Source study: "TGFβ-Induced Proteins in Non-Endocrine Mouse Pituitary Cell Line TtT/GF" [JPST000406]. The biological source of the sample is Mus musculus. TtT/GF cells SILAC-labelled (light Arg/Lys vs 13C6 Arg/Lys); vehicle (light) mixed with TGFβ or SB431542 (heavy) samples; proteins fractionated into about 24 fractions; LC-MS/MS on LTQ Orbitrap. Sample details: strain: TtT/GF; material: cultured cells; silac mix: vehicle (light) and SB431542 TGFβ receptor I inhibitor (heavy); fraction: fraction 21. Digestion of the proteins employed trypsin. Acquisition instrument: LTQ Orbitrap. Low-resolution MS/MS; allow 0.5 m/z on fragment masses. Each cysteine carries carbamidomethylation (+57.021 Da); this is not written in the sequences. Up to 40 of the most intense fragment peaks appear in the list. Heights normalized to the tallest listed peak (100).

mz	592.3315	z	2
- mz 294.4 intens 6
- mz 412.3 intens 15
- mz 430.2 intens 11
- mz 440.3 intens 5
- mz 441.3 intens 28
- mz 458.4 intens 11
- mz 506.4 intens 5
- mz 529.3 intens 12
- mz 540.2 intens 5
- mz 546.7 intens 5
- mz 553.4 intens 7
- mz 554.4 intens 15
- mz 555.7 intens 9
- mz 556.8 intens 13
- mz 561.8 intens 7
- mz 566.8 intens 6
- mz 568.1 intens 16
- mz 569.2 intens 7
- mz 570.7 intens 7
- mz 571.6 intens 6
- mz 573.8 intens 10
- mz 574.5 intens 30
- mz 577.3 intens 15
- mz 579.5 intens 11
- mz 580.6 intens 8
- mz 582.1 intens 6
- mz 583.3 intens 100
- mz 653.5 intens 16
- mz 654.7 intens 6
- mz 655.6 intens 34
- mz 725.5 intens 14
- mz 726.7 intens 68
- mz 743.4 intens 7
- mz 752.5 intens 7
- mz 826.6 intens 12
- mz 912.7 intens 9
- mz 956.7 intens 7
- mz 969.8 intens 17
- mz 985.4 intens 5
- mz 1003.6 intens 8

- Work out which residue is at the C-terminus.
  Residue: arginine (R).

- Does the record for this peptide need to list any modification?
  Yes - a heavy SILAC label on R10.

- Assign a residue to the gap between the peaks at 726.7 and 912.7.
  Here the gap is 186.0, a match for tryptophan (W) with its residue mass of 186.1.

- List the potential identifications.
  1) VDGWATLFLR[Label:13C(6)], probability 99%

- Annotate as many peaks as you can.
  294.4 [y2] | 430.2 [a4] | 440.3 [b4-H2O] | 441.3 [y3] | 458.4 [b4] | 529.3 [b5] | 554.4 [y4] | 583.3 [parent-H2O^2] | 655.6 [y5] | 725.5 [b7-H2O] | 726.7 [y6] | 743.4 [b7] | 912.7 [y7] | 969.8 [y8] | 1003.6 [b9]

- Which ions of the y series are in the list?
  y2, y3, y4, y5, y6, y7 and y8.

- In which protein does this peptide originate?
  Integrin alpha-3 (Itga3, Q62470), residues 952 to 961.

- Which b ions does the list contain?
  b4, b5, b7 and b9.